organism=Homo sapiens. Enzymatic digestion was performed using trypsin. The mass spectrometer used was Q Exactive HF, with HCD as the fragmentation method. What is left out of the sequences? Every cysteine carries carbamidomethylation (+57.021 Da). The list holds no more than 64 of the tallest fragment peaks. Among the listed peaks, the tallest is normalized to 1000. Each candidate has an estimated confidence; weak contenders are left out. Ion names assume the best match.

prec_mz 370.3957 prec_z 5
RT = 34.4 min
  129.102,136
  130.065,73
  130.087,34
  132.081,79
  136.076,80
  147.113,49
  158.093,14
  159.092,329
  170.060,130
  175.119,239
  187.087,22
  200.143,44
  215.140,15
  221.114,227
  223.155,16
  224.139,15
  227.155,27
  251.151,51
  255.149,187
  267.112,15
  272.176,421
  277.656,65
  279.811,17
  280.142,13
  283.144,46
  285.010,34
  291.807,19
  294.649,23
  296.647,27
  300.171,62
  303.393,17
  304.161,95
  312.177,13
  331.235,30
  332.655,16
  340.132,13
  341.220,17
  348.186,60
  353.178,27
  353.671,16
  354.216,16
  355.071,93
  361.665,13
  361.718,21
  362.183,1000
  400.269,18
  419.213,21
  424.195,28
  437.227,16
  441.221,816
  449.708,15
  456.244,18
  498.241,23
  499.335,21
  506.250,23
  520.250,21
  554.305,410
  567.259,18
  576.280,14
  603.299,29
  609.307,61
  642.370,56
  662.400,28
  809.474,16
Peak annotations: 136.08 [imm Y], 158.09 [y1-NH3], 175.12 [y1], 223.16 [a2], 251.15 [b2], 255.15 [y2-NH3], 272.18 [y2], 400.27 [y3], 424.20 [int. SQHA], 499.34 [y4], 520.25 [b9 2+], 603.30 [b5], 662.40 [y5], 809.47 [y6]
Peptide matches:
1) LHSQHANNHFYVKPR, 99%
PTMs: none | Molecular formula: C83H122N28O21 | Monoisotopic mass: 1846.9339 Da | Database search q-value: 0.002 | Protein: Unconventional myosin-X (MYO10, Q9HD67) | Taxon: Homo sapiens | Order not fixed by the main ion series: L1-H2, S3-H5, A6-H9